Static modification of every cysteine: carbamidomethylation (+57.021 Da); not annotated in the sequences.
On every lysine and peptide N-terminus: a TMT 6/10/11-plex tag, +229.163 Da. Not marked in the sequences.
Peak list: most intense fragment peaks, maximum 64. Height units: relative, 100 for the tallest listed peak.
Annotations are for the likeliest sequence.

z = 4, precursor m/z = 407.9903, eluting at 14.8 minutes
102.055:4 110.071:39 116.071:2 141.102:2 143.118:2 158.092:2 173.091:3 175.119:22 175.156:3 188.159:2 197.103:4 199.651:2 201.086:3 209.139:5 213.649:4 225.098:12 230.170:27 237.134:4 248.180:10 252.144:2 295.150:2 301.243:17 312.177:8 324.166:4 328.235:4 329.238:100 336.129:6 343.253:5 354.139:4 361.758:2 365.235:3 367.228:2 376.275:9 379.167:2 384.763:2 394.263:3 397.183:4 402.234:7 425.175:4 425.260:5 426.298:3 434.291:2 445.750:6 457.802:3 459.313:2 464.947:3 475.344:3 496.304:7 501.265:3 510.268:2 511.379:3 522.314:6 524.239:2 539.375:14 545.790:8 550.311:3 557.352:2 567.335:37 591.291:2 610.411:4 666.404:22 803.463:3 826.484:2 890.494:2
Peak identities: y(1) at 175.119; y(2) at 312.177; y(3) at 425.260; y(5) at 567.335; y(6) at 666.404; y(7) at 803.463; y(7)^2 at 402.234; y(8) at 890.494; y(8)^2 at 445.750; y(9)^2 at 510.268; y(10)^2 at 545.790; b(1) at 329.238; b(3) at 539.375; b(4) at 610.411; b(6) at 826.484; y(1)-NH3 at 158.092; y(2)-NH3 at 295.150; y(5)-NH3 at 550.311; y(9)-H2O^2 at 501.265; a(1) at 301.243; a(3) at 511.379; int(AE-CO) at 173.091; int(SH-CO) at 197.103; int(AE) at 201.086; int(HV-CO) at 209.139; int(SH) at 225.098; int(HV) at 237.134; int(SHV) at 324.166; int(ESH-H2O) at 336.129; int(ESH) at 354.139; int(AESH) at 425.175; imm(E) at 102.055; imm(H) at 110.071; tag ion at 230.170
Interpretation: VPLAESHVAALHR (near certain)
Modifications: only the fixed ones
Chemical formula: C70[13C]4H122N21[15N]O19
Bonds covered: 10 of 12
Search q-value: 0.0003
Precursor neutral mass: 1627.932 Da

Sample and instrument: Sample from Qipengyuania flava. Conditions of this sample: strain: 21-3; genome: CP032228; material: cells; genotype: wild type; medium: 2216E marine broth in artificial seawater. Peptides were produced with trypsin as the protease. Setup: Q Exactive Plus, HCD.